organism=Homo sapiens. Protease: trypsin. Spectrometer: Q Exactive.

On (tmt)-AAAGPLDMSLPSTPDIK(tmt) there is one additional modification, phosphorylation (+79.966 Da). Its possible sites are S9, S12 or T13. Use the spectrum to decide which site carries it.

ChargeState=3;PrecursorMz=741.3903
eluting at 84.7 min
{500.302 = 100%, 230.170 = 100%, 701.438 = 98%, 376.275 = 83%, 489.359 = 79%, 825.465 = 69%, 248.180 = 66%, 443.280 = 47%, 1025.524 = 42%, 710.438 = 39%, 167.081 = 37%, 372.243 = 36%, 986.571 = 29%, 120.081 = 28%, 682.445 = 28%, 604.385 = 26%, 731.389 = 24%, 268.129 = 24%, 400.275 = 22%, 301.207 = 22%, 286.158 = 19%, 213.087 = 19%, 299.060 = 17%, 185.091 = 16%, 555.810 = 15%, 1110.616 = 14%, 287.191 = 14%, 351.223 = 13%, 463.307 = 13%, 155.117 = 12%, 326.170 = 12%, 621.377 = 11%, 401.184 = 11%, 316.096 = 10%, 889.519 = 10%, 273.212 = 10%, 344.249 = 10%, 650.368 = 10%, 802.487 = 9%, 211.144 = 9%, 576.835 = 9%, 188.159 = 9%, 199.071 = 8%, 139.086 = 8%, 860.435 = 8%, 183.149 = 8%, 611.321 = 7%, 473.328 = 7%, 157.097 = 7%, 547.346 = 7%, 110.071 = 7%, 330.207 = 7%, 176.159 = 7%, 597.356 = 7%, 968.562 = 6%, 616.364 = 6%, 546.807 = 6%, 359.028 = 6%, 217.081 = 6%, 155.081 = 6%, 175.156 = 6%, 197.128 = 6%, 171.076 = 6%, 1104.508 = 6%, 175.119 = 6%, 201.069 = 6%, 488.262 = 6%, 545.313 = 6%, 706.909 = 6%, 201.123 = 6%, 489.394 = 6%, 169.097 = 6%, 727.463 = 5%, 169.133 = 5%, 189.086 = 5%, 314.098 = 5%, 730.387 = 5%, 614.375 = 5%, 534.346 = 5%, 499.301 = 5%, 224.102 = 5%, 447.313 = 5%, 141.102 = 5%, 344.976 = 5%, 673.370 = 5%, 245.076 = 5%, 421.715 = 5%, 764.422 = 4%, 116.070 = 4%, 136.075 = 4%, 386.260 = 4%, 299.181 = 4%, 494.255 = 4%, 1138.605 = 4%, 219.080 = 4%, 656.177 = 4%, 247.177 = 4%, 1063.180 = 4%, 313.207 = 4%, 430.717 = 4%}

(tmt)-AAAGPLDMS(ph)LPSTPDIK(tmt), modified at S9. Localization to S9 is in line with y6 at 889.519 and y7 at 986.571; localization to S12 is not. The ions y5 at 802.487, y6 at 889.519 and y7 at 986.571 fit S9 and not T13.

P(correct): 99%
Peak assignments:
GP internal 155.081
PS-28 internal 157.097
PS-18 internal 167.081
ST-18 internal 171.076
PL-28 internal 183.149
PS internal 185.091
ST internal 189.086
PL internal 211.144
PD internal 213.087
tag ion 230.170
a1 273.212
b1 301.207
PLD internal 326.170
a2 344.249
y4^2+ 351.223
b2 372.243
y1 376.275
b3 443.280
y2 489.359
b4 500.302
b5 597.356
y3 604.385
a6 682.445
y4 701.438
b6 710.438
y12-98^2+ 764.422
y5 802.487
b7 825.465
y6 889.519
y7-18 968.562
y7 986.571
b9-98 1025.524
b10-98 1138.605